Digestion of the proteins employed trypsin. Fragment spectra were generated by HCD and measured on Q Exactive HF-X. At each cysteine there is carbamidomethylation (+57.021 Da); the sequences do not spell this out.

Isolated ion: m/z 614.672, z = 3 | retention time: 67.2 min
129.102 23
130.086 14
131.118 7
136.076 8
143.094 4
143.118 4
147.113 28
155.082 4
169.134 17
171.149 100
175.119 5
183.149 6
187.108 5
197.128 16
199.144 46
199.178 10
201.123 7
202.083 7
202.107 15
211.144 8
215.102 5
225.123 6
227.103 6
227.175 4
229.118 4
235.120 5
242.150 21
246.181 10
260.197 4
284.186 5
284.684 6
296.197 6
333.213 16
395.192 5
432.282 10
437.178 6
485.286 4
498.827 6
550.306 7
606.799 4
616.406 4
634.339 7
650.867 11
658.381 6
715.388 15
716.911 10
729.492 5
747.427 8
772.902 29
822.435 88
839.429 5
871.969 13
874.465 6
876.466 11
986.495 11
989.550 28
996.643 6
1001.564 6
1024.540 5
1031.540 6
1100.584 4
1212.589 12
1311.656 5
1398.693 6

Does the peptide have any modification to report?
No reportable modification.

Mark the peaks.
147.113 y1+ | 246.181 y2+ | 333.213 y3+ | 432.282 y4+ | 658.381 y6+ | 1031.540 y9+ | 650.867 y11++ | 715.388 y12++ | 772.902 y13++ | 822.435 y14++ | 871.969 y15++ | 199.144 b2+ | 129.102 y1-H2O+ | 130.086 y1-NH3+ | 171.149 a2+ | 187.108 internal-VS | 201.123 internal-EV-CO | 215.102 internal-VD | 227.103 internal-PE | 229.118 internal-EV

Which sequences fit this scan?
VVVDELRPEFPEVSVK
Certainty: very strong

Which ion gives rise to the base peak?
m/z: 171.149 | Ion: a2+ | Description: the first 2 residues (VV), charge 1+, minus CO

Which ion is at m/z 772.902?
m/z 772.902: y13++, the last 13 residues (DELRPEFPEVSVK), charge 2+.